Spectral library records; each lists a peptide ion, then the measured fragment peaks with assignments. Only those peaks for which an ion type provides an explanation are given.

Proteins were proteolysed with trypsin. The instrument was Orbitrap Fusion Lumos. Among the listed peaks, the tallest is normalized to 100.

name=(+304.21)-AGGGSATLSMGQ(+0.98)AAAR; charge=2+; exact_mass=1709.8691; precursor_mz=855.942
peak 388.230 / 100 y4
peak 376.253 / 95 b1
peak 847.434 / 63 p-NH3++
peak 175.119 / 56 y1
peak 305.214 / 52 tag ion
peak 1335.632 / 49 y15
peak 433.273 / 38 b2
peak 348.256 / 37 a1
peak 634.348 / 32 b5
peak 806.430 / 31 b7
peak 919.514 / 29 b8
peak 300.166 / 23 y3-NH3
peak 574.290 / 23 y6
peak 705.383 / 21 b6
peak 1006.535 / 19 b9
peak 988.541 / 19 b9-H2O
peak 792.364 / 18 y8
Reliability: secure, 98%

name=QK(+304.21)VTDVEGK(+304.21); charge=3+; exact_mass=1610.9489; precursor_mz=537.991
peak 508.342 / 100 y2
peak 637.384 / 80 y3
peak 544.342 / 56 b2-NH3
peak 561.368 / 55 b2
peak 305.214 / 35 tag ion
peak 451.320 / 34 y1
peak 429.754 / 34 b5-H2O++
peak 330.722 / 23 b3++
peak 859.482 / 23 b5-NH3
peak 643.409 / 20 b3-NH3
peak 281.188 / 19 b2++
peak 736.453 / 18 y4
peak 952.525 / 18 y6
peak 619.373 / 18 y3-H2O
peak 851.480 / 17 y5
peak 217.082 / 14 int TD
peak 272.183 / 13 b2-H2O++
peak 430.250 / 12 b5-NH3++
peak 316.151 / 12 int VTD
peak 372.733 / 11 b4-NH3++
peak 298.140 / 10 int VTD-H2O
peak 438.759 / 10 b5++
peak 660.438 / 9 b3
peak 748.454 / 7 int K(+304.21)VTD
peak 744.459 / 6 b4-NH3
peak 876.510 / 5 b5
peak 1051.597 / 4 y7
peak 858.503 / 3 b5-H2O
Reliability: secure, 99%

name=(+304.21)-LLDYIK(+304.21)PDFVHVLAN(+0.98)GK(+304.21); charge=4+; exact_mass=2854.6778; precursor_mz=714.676
peak 677.932 / 100 b6++
peak 907.039 / 71 b10++
peak 694.404 / 44 y4
peak 623.367 / 43 y3
peak 110.071 / 42 H immonium
peak 508.340 / 41 y2
peak 807.487 / 39 y5
peak 857.505 / 37 b9++
peak 783.971 / 33 b8++
peak 650.715 / 29 b11+++
peak 646.408 / 25 b3
peak 451.319 / 18 y1
peak 809.472 / 17 b4
peak 906.554 / 13 y6
peak 360.155 / 10 int PDF
peak 305.214 / 9 tag ion
peak 683.737 / 9 b12+++
peak 418.298 / 9 b1
peak 922.554 / 8 b5
peak 237.134 / 8 int VH
peak 209.139 / 6 int VH-CO
peak 213.087 / 6 int PD
peak 459.223 / 5 int PDFV
peak 975.571 / 5 b11++
peak 596.282 / 4 int PDFVH
peak 531.381 / 4 b2
peak 522.310 / 3 y7++
peak 384.202 / 3 int FVH
peak 1043.612 / 2 y7
Reliability: secure, 99%